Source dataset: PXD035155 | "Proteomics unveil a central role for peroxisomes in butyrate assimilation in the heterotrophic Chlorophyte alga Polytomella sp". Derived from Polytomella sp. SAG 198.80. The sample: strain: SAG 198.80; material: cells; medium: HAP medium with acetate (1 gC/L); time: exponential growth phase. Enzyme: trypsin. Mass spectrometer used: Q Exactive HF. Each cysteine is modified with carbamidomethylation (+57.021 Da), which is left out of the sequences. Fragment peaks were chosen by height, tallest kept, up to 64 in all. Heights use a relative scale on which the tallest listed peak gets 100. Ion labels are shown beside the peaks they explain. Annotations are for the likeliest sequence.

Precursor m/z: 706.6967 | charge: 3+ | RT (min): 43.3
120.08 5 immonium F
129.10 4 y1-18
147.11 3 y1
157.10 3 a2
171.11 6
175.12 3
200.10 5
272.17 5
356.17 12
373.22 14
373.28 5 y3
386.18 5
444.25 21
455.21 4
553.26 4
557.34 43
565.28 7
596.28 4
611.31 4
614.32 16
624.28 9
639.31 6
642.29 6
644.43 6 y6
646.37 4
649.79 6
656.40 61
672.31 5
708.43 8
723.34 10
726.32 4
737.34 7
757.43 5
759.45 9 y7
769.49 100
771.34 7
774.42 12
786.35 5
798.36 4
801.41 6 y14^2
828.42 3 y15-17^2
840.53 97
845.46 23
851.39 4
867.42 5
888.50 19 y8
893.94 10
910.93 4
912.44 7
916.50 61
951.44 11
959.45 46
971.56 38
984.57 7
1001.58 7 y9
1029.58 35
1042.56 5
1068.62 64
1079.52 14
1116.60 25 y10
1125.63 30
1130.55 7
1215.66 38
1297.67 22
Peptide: SPFNAWNGKDIEDATVLIK, 0.90
Modified residues: none | Chemical formula: C96H148N24O30 | Calculated mass: 2117.0793 Da | Precursor mass error: -5.2 ppm | Matched intensity: 9% | Bonds covered: 8 of 18 | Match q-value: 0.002 | Neutral mass: 2117.068 Da | Termini: one end was not made by the enzyme